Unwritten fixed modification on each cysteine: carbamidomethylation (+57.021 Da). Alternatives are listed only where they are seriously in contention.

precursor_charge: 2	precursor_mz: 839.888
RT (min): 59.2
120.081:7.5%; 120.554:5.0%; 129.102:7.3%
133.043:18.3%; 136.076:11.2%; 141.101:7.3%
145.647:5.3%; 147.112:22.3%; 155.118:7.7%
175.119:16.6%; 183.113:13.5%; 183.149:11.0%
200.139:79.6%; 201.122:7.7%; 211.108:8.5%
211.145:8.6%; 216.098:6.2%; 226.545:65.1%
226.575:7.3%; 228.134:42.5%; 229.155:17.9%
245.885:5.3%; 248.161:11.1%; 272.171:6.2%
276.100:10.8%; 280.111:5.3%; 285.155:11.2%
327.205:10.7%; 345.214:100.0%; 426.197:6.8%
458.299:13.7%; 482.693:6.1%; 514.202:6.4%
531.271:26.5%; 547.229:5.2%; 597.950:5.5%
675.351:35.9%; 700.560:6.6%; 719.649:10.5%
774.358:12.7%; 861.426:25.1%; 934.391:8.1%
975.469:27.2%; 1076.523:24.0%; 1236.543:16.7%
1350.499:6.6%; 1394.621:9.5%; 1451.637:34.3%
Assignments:
y1 +K: 147.112
y2 +T: 248.161
y3 +P: 345.214
y4 +I: 458.299
y6 +GC: 675.351
y7 +W: 861.426
y8 +N: 975.469
y9 +T: 1076.523
y10 +C: 1236.543
y12 +GT: 1394.621
y13 +G: 1451.637
b2 +NL: 228.134
b3 +G: 285.155
y1-H2O: 129.102
y3-H2O: 327.205
y14-NH3^2+: 774.358
b2-NH3: 211.108
b5-NH3: 426.197
a2: 200.139
int IP-CO: 183.149
int IP: 211.145
int TN: 216.098
imm(C(cam)): 133.043
Leading candidate: NLGGTCTNWGCIPTK, 0.99
Backbone bonds with an ion: 11 of 14 | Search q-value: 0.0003 | Protein's organism: Fervidobacterium changbaicum | Precursor neutral mass: 1677.761 Da

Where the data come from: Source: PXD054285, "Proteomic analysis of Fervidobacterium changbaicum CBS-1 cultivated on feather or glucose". The sample analysed here came from Fervidobacterium changbaicum. Proteins were cut into peptides with trypsin. What were the spectra measured on? Orbitrap Exploris 480.